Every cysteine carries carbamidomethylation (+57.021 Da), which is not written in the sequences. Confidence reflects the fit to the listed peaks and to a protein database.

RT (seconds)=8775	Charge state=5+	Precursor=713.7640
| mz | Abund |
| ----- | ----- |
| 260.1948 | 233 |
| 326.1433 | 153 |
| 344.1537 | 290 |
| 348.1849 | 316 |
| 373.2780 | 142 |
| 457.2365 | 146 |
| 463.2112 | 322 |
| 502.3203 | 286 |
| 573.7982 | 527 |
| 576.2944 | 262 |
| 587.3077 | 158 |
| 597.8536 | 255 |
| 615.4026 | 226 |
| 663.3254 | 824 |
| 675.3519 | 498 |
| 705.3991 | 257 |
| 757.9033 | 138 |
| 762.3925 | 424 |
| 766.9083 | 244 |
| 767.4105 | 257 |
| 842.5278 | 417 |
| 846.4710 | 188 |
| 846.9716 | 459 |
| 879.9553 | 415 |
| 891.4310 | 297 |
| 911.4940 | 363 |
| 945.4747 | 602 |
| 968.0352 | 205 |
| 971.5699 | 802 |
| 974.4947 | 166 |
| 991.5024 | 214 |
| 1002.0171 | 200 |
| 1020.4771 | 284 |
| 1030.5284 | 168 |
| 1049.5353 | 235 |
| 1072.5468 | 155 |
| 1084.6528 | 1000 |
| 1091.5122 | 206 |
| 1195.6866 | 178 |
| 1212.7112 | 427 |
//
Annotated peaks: {"663.3254": "y7", "945.4747": "b17++", "762.3925": "y8", "879.9553": "b16++", "463.2112": "y5", "348.1849": "y4", "891.4310": "y9", "1020.4771": "y10", "576.2944": "y6", "767.4105": "b14++ isotope", "766.9083": "b14++", "1091.5122": "y11", "1002.0171": "b18++", "1030.5284": "b19++", "1072.5468": "b20-NH3++", "757.9033": "b14-H2O++"}
Best match: TLGTKPIAHIDHFTPEMLGTAELAEEVSLDGSGK [fairly high, 90%]
Molecular formula: C156H250N40O53S
Precursor mass error: +0.5 ppm
Cleavages seen: 13 of 33
From protein: T-complex protein 1 subunit delta (CCT4, A0A671TEU4)

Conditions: The sample analysed here came from Sparus aurata. The proteins were cleaved with trypsin. The spectra were recorded on Q Exactive.